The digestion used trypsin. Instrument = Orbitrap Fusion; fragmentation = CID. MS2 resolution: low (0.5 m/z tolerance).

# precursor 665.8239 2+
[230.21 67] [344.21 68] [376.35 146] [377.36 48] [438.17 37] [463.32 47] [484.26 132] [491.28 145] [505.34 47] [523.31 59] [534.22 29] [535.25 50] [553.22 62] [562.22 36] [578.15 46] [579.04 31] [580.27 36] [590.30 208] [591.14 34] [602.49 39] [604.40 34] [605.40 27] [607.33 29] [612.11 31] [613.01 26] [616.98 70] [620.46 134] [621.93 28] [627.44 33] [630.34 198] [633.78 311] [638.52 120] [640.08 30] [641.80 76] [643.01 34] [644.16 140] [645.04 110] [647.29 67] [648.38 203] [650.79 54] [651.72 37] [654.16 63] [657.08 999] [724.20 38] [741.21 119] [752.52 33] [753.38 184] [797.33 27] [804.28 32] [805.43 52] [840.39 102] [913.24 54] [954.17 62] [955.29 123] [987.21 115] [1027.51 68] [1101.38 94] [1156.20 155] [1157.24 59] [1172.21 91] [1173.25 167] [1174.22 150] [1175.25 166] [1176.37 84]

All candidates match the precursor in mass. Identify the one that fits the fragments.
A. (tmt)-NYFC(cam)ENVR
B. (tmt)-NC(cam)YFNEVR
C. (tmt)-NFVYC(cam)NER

Choose C, (tmt)-NFVYC(cam)NER. Counting the matched b and y ions gives 4 for A, 3 for B and 11 for C.

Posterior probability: 0.99
Matched peaks:
* 578.15 = y(4)
* 741.21 = y(5)
* 840.39 = y(6)
* 987.21 = y(7)
* 344.21 = b(1)
* 491.28 = b(2)
* 590.30 = b(3)
* 753.38 = b(4)
* 913.24 = b(5)
* 1027.51 = b(6)
* 724.20 = y(5)-NH3
* 463.32 = a(2)
* 562.22 = a(3)
* 657.08 = precursor-H2O(2+)
* 591.14 = b(3)+i